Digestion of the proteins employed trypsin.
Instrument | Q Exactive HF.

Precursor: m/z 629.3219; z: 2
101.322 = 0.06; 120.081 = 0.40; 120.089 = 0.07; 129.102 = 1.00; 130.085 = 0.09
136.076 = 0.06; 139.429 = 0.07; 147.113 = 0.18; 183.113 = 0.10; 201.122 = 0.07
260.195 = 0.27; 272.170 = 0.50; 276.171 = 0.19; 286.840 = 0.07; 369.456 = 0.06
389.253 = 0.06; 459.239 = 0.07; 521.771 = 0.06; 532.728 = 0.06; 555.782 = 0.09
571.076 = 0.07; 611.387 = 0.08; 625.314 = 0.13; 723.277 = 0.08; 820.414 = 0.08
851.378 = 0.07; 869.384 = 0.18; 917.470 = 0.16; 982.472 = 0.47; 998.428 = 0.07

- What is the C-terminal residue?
  Lysine (K).

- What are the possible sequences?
  FKLEDSYDLK, probability 0.99

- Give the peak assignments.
  - 120.081: immonium F
- 129.102: y1-H2O
- 130.085: y1-NH3
- 136.076: immonium Y
- 147.113: y1
- 260.195: y2
- 276.171: b2
- 389.253: b3
- 555.782: y9++
- 625.314: y5
- 851.378: y7-H2O
- 869.384: y7
- 982.472: y8
- 998.428: b8

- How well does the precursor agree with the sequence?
  By calculation the m/z is 629.3217, which means an error of +0.3 ppm.

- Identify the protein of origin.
  Serpin B10 (SERPINB10, P48595), residues 294 to 303.

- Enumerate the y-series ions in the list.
  y1, y2, y5, y7, y8 and y9.